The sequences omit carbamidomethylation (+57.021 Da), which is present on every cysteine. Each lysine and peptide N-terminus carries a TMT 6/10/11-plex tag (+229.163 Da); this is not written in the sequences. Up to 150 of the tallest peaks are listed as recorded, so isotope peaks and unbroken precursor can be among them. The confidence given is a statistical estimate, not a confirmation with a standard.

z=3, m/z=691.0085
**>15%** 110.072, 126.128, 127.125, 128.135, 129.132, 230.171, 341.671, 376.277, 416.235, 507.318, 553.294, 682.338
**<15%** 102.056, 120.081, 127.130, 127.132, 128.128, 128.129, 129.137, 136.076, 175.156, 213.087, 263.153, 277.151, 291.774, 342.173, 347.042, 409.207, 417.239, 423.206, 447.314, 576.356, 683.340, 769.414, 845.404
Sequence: ADHEYVTQEDFMK
ID confidence: very strong
Mods: only the fixed ones | Molecular formula: C86[13C]8H141N19[15N]2O29S | Calculated monoisotopic mass: 2070.0134 Da | Mass error: -4.7 ppm | Explained intensity: 92% | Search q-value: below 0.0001 | Source protein: 26S proteasome regulatory subunit 10B (psmc6, Q6DRD2) | Position in protein: 357-369 | Measured neutral mass: 2070.004 Da | Residues whose order the peaks leave open: A1-D2, V6-E9, D10-F11
Peak assignments: 128.135 (reporter ion) | 127.125 (reporter ion) | 129.132 (reporter ion) | 126.128 (reporter ion) | 230.171 (intact tag) | 416.235 (b_2) | 341.671 (b_4++) | 376.277 (y_1) | 682.338 (b_4) | 553.294 (b_3) | 507.318 (y_2) | 110.072 (immonium H) | 136.076 (immonium Y) | 769.414 (y_4) | 845.404 (b_5) | 102.056 (immonium E) | 683.340 (b_4 M+1) | 423.206 (b_5++) | 277.151 (b_3++) | 127.130 (reporter ion) | 127.132 (reporter ion) | 129.137 (reporter ion) | 342.173 (b_4++ M+1) | 128.128 (reporter ion) | 417.239 (b_2 M+1) | 128.129 (reporter ion) | 120.081 (immonium F)

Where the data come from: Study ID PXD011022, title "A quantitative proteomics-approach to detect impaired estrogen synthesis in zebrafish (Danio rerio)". In terms of species, the sample is from Danio rerio. Recorded for this sample: material: testis; time: 21 days exposure. Digest: trypsin. Which instrument? Q Exactive.